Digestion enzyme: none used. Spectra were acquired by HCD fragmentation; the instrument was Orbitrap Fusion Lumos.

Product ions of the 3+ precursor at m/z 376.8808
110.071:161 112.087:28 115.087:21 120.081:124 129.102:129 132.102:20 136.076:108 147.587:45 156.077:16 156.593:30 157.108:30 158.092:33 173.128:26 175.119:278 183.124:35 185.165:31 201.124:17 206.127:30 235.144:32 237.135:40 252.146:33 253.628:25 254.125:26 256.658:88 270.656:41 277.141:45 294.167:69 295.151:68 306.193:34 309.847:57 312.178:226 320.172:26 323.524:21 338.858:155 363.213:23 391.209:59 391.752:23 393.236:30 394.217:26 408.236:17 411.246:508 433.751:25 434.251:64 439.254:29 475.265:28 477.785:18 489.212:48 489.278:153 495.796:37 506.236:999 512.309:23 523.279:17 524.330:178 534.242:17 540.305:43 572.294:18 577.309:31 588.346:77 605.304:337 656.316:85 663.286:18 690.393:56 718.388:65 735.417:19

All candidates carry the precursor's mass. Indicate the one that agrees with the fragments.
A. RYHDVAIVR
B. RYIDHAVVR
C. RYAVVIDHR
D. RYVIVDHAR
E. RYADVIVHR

Answer: E (RYADVIVHR). Count of matched b and y ions: 2 for A, 2 for B, 5 for C, 2 for D and 11 for E.

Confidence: very strong
Peak labels: y1 (175.119), y2 (312.178), y2^2+ (156.593), y3 (411.246), y3^2+ (206.127), y4 (524.330), b2 (320.172), b3 (391.209), b4 (506.236), b5 (605.304), b6 (718.388), y1-H2O (157.108), y1-NH3 (158.092), y2-NH3 (295.151), y3-NH3 (394.217), b4-NH3 (489.212), a3 (363.213), a5 (577.309), a6 (690.393), int VH (237.135), H immonium (110.071), R-NH3 immonium (112.087), Y immonium (136.076)
Looks chimeric with: HRVFVNRSL [z=3] - y1 (132.102), b2 (294.167), b3 (393.236), y4 (489.278), b4 (540.305), y5 (588.346), y6 (735.417)